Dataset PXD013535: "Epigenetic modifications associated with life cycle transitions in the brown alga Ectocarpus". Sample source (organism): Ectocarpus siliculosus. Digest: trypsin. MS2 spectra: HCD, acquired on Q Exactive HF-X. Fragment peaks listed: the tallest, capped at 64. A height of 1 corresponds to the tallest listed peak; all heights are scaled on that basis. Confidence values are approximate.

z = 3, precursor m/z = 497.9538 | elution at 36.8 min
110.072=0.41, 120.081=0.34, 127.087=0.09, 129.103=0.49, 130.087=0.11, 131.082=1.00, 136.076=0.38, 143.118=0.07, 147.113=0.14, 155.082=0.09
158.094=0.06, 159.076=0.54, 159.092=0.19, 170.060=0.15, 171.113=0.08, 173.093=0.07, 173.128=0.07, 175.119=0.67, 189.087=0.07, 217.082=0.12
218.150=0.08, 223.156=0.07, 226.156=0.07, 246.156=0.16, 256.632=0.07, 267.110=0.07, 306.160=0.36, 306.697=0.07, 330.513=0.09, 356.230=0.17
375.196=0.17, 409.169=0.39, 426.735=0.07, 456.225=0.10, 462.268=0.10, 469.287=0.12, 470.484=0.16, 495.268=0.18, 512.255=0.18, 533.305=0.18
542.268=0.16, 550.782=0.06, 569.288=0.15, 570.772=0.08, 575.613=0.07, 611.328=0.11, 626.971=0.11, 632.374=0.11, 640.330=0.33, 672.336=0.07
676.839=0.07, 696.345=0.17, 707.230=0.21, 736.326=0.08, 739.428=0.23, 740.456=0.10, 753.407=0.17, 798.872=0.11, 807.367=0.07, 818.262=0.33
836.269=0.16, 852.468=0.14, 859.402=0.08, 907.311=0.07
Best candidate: LLRQEVIACYRK (confidence 0.85)
Molecular formula: C66H114N20O17S | Mass error: +0.3 ppm | Intensity explained: 18% | Bond coverage: 5 of 11 | Organism: Ectocarpus siliculosus | Precursor neutral mass: 1490.840 Da
Marked peaks:
110.072=0.41 ?, 120.081=0.34 ?, 127.087=0.09 ?, 129.103=0.49 y1-H2O, 130.087=0.11 y1-NH3, 131.082=1.00 ?, 136.076=0.38 imm(Y), 143.118=0.07 ?, 147.113=0.14 y1, 155.082=0.09 ?
158.094=0.06 ?, 159.076=0.54 ?, 159.092=0.19 ?, 170.060=0.15 ?, 171.113=0.08 ?, 173.093=0.07 ?, 173.128=0.07 ?, 175.119=0.67 ?, 189.087=0.07 ?, 217.082=0.12 ?
218.150=0.08 ?, 223.156=0.07 ?, 226.156=0.07 ?, 246.156=0.16 ?, 256.632=0.07 ?, 267.110=0.07 ?, 306.160=0.36 ?, 306.697=0.07 ?, 330.513=0.09 ?, 356.230=0.17 ?
375.196=0.17 ?, 409.169=0.39 ?, 426.735=0.07 y7^2, 456.225=0.10 ?, 462.268=0.10 ?, 469.287=0.12 ?, 470.484=0.16 ?, 495.268=0.18 ?, 512.255=0.18 ?, 533.305=0.18 ?
542.268=0.16 ?, 550.782=0.06 ?, 569.288=0.15 y4, 570.772=0.08 ?, 575.613=0.07 ?, 611.328=0.11 ?, 626.971=0.11 ?, 632.374=0.11 ?, 640.330=0.33 y5, 672.336=0.07 ?
676.839=0.07 ?, 696.345=0.17 ?, 707.230=0.21 ?, 736.326=0.08 ?, 739.428=0.23 ?, 740.456=0.10 ?, 753.407=0.17 y6, 798.872=0.11 ?, 807.367=0.07 ?, 818.262=0.33 ?
836.269=0.16 ?, 852.468=0.14 y7, 859.402=0.08 ?, 907.311=0.07 ?